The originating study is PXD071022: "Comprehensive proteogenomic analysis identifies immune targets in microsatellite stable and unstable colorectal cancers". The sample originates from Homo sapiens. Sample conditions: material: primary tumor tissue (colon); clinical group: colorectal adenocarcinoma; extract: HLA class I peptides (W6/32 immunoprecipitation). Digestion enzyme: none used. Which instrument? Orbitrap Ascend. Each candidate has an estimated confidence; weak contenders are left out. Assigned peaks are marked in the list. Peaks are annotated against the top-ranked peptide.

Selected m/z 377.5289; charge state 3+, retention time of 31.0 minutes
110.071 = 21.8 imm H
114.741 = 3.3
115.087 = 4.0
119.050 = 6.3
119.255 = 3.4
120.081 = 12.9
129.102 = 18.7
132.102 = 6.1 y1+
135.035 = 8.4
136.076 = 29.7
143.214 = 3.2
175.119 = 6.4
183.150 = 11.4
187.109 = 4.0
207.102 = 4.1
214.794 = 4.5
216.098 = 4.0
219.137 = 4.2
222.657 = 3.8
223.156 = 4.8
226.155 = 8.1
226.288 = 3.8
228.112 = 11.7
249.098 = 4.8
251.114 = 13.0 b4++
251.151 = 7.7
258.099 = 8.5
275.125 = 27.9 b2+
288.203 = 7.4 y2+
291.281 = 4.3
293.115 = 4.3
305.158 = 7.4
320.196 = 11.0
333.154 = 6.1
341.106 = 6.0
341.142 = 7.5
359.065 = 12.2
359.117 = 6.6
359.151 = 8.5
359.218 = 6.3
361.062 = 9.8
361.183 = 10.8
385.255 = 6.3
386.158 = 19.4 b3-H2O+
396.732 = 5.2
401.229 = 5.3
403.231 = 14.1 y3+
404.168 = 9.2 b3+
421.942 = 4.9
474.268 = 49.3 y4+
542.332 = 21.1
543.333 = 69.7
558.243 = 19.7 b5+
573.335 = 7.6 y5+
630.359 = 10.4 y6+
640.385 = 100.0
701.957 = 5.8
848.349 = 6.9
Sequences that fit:
1. HHEPGVADRL 99%
PTMs: none | Precursor error: +1.8 ppm | Matched intensity: 29% | Bonds covered: 8 of 9 | Protein match: Nucleotide-binding oligomerization domain-containing protein 2 (NOD2, Q9HC29) | Residues: 460-469 | Protein's organism: Homo sapiens | Measured neutral mass: 1129.565 Da | Order taken from the database: none